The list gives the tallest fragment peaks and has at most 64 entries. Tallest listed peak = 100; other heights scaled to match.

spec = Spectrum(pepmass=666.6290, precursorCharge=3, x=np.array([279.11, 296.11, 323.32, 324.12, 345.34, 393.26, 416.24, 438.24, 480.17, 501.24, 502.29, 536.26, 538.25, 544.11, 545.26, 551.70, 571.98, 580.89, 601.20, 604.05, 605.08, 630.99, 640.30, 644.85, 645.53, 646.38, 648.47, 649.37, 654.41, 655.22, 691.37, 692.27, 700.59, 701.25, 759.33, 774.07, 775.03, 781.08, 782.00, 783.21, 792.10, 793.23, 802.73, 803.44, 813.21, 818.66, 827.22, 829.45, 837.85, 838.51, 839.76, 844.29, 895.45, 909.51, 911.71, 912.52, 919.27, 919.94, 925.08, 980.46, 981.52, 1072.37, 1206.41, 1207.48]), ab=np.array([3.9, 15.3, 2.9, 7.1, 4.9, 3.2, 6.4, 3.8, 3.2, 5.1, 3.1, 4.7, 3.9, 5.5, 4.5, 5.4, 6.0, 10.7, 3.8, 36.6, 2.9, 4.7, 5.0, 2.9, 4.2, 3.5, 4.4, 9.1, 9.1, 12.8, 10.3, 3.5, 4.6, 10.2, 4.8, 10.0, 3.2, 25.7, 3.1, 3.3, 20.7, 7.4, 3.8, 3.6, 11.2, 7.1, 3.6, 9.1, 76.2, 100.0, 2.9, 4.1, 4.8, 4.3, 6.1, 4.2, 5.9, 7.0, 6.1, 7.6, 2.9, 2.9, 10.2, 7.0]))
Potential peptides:
#1 C[Carbamidomethyl]YNC[Carbamidomethyl]GHPEAAFFQAPTK: 99%
Calculated mass: 1996.8560 Da | Mass error: +4.6 ppm | Explained intensity: 62% | Bonds covered: 11 of 16 | Stretches of unproven order: C1-Y2, P7-E8, F12-Q13, P15-K17
Peaks accounted for:
m/z 345.34: y3
m/z 416.24: y4
m/z 691.37: y6
m/z 838.51: y7
m/z 909.51: y8
m/z 980.46: y9
m/z 604.05: y11^2
m/z 701.25: y13^2
m/z 781.08: y14^2
m/z 837.85: y15^2
m/z 324.12: b2
m/z 438.24: b3
m/z 655.22: b5
m/z 580.89: b10^2
m/z 654.41: b11^2
m/z 1072.37: b9-NH3
m/z 296.11: a2
m/z 792.10: b13^2 or b6
m/z 692.27: y6 13C
m/z 981.52: y9 13C

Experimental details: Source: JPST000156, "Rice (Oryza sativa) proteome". Source species: Oryza sativa. Sample conditions: material: undifferentiated cultured cells; extract: tryptic digest; fraction: IEF fraction 4. Proteins were subjected to digestion with trypsin. Instrument | LTQ Orbitrap. The fragment scans are low resolution (about ±0.5 m/z).